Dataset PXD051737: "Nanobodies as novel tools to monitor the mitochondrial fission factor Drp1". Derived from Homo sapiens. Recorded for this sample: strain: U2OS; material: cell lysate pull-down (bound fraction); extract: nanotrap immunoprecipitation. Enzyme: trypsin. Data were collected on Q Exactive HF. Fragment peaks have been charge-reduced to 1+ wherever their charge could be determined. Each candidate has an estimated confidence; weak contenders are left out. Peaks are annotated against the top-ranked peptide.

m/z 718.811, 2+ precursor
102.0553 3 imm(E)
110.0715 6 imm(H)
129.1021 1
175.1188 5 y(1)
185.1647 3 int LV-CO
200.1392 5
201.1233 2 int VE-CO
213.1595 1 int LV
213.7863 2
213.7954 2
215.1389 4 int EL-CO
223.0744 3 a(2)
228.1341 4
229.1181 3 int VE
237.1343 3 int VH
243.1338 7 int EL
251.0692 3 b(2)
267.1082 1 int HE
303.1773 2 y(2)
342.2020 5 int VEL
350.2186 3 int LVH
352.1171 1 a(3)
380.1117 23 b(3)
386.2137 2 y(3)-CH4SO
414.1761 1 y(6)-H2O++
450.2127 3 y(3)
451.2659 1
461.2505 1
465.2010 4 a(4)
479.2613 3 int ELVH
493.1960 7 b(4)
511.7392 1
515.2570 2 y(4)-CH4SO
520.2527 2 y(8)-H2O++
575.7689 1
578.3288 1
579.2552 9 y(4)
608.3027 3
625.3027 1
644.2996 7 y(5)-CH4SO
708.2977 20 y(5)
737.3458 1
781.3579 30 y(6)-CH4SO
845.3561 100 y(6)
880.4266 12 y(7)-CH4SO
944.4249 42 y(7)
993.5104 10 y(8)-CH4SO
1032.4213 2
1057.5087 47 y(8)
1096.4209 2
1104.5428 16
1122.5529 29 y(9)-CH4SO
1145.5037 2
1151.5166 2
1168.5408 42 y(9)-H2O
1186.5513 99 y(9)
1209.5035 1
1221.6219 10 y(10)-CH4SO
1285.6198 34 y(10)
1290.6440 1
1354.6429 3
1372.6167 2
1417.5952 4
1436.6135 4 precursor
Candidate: C(+47.98)VELVHEEM(+15.99)QR
Est. probability: 90%
Other candidates: none found
Cleavages seen: 10 of 10; Protein: Dynamin-1-like protein (DNM1L, O00429); Location: 431-441; Protein's organism: Homo sapiens; Order not shown by the fragments: none